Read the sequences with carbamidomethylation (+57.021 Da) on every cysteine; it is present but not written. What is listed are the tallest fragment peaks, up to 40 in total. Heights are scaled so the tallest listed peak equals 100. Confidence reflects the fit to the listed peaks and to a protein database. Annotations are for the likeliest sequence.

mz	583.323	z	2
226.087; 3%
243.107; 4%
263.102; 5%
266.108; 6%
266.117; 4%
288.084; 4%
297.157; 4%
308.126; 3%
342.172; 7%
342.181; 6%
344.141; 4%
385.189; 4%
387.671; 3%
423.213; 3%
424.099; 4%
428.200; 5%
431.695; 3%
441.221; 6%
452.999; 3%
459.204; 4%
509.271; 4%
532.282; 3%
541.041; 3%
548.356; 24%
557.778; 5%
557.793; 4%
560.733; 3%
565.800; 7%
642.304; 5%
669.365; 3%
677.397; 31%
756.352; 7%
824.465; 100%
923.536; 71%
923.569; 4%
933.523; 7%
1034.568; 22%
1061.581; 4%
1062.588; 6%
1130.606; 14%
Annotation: 548.356 y4 | 677.397 y5 | 824.465 y6 | 923.536 y7 | 243.107 b2 | 342.181 b3 | 1034.568 y8-NH3
Interpretation: NQVFEFLIR
Conf.: 0.99
Share of listed intensity explained: 63%
Cleavages seen: 4 of 8
Protein: Vacuolar protein sorting-associated protein 8 homolog (VPS8, Q8N3P4)
Taxon: Homo sapiens
Residues whose order the peaks leave open: N1-Q2, F6-R9

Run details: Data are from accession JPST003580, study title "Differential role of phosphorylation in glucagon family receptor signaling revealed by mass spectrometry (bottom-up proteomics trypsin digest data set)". The sample material stems from Homo sapiens. Protein digestion was performed with trypsin.